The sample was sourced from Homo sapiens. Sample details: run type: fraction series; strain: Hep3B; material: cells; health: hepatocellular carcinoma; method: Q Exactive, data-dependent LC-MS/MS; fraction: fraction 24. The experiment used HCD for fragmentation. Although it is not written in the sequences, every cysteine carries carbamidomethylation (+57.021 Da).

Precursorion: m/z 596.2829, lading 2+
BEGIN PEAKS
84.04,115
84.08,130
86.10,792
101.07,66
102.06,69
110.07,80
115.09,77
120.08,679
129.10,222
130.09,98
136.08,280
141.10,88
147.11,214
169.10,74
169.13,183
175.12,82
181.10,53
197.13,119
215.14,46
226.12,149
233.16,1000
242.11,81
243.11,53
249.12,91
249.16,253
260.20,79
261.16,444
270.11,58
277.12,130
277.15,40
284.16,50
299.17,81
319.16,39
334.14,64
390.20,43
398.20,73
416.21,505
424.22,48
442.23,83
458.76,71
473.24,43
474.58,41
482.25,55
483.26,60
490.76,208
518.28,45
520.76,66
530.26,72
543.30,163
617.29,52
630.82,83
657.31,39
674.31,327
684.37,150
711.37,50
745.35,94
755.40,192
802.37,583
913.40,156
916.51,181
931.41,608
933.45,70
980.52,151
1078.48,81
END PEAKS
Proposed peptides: {"LFEGAGSNPGDK": 0.99}
Modifications: none
Formula: C51H78N14O19
Protein match: V-type proton ATPase subunit d 1 (ATP6V0D1, P61421)
Protein positions: 277-288
Taxon: Homo sapiens
Neutral mass: 1190.551 Da
Fragment matches:
BEGIN PEAKS
84.04,115 [imm(E-H2O)]
84.08,130 [imm(K-NH3)]
86.10,792 [imm(L/I)]
101.07,66 [unknown]
102.06,69 [imm(E)]
110.07,80 [unknown]
115.09,77 [unknown]
120.08,679 [imm(F)]
129.10,222 [y1-H2O]
130.09,98 [y1-NH3]
136.08,280 [unknown]
141.10,88 [unknown]
147.11,214 [y1]
169.10,74 [unknown]
169.13,183 [unknown]
175.12,82 [unknown]
181.10,53 [unknown]
197.13,119 [unknown]
215.14,46 [unknown]
226.12,149 [unknown]
233.16,1000 [a2]
242.11,81 [unknown]
243.11,53 [unknown]
249.12,91 [internal-FE-CO]
249.16,253 [unknown]
260.20,79 [unknown]
261.16,444 [b2]
270.11,58 [internal-PGD]
277.12,130 [internal-FE]
277.15,40 [unknown]
284.16,50 [unknown]
299.17,81 [unknown]
319.16,39 [y3]
334.14,64 [internal-FEG]
390.20,43 [b3]
398.20,73 [y4-H2O]
416.21,505 [y4]
424.22,48 [unknown]
442.23,83 [unknown]
458.76,71 [unknown]
473.24,43 [unknown]
474.58,41 [unknown]
482.25,55 [unknown]
483.26,60 [unknown]
490.76,208 [unknown]
518.28,45 [unknown]
520.76,66 [unknown]
530.26,72 [y5]
543.30,163 [unknown]
617.29,52 [y6]
630.82,83 [unknown]
657.31,39 [unknown]
674.31,327 [y7]
684.37,150 [unknown]
711.37,50 [unknown]
745.35,94 [y8]
755.40,192 [unknown]
802.37,583 [y9]
913.40,156 [b10-NH3]
916.51,181 [unknown]
931.41,608 [y10]
933.45,70 [unknown]
980.52,151 [unknown]
1078.48,81 [y11]
END PEAKS